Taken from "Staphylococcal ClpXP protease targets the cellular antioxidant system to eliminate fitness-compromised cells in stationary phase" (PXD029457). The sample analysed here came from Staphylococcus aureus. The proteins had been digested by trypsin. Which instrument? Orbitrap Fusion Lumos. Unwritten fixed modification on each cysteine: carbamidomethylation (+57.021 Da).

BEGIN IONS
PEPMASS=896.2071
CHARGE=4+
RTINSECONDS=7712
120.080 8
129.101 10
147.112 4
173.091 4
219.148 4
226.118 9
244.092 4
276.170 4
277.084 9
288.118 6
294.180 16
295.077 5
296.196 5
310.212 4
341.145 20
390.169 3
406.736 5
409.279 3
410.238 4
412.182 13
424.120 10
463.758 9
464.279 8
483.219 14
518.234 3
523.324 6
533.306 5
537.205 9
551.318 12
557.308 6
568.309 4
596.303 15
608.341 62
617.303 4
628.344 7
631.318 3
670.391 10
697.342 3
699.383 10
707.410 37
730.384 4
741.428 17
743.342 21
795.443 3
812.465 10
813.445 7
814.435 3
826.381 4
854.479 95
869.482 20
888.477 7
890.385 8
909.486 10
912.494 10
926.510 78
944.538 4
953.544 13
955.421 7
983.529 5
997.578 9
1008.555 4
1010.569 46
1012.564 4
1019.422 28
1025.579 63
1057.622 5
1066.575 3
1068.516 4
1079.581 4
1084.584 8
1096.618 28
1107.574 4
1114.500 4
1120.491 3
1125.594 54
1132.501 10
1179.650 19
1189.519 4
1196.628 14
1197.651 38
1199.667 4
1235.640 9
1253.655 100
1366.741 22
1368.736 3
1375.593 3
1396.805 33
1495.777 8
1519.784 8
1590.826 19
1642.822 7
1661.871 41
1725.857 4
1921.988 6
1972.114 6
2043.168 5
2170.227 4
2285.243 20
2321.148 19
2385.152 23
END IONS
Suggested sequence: LPVVNFAAGGVATPQDAALM(+15.99)M(+15.99)ELGADGVFVGSGIFK, probability 99%
PTMs: oxidation on M20 and oxidation on M21
Molecular formula: C161H253N39O49S2
Backbone bonds with an ion: 26 of 35
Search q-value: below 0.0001
Protein match: Pyridoxal 5'-phosphate synthase subunit PdxS (pdxS, P60797)
Residues: 206-241
Protein's organism: Staphylococcus aureus
Precursor neutral mass: 3580.799 Da
Peak assignments:
  120.080 F immonium
  129.101 y1-H2O
  147.112 y1
  173.091 internal AT
  226.118 internal PQ
  244.092 internal QD
  276.170 y2-H2O
  277.084 internal M(+15.99)E
  294.180 y2
  295.077 internal M(+15.99)M(+15.99)
  296.196 internal PVV
  310.212 b3
  341.145 internal PQD
  390.169 internal M(+15.99)EL
  409.279 b4
  410.238 internal PVVN
  412.182 internal PQDA
  424.120 internal M(+15.99)M(+15.99)E
  464.279 y4
  483.219 internal PQDAA
  523.324 b5
  533.306 y5-H2O
  537.205 internal LM(+15.99)M(+15.99)E
  551.318 y5
  557.308 internal PVVNF
  596.303 internal PQDAAL
  608.341 y6
  628.344 internal PVVNFA
  670.391 b6
  707.410 y7
  741.428 b7
  795.443 b8-NH3
  812.465 b8
  854.479 y8
  869.482 b9
  909.486 b10-NH3
  926.510 b10
  953.544 y9
  997.578 a11
  1008.555 b11-NH3
  1010.569 y10
  1025.579 b11
  1079.581 b12-NH3
  1096.618 b12
  1107.574 y11-H2O
  1125.594 y11
  1179.650 b13-H2O
  1196.628 y12
  1197.651 b13
  1235.640 y13-H2O
  1253.655 y13
  1366.741 y14
  1495.777 y15
  1519.784 b16-H2O
  1590.826 b17-H2O
  1642.822 y16
  1661.871 b18-H2O
  1725.857 y35-H2O^2
  1921.988 b20-H2O
  2321.148 y23-CH4SO
  2385.152 y23
Likely interfering peptide: ADTIDQALADFKPEIIINQITDLK [z=3] - b3 288.118, y8 944.538, y9 1057.622, y12 1396.805, y20 2285.243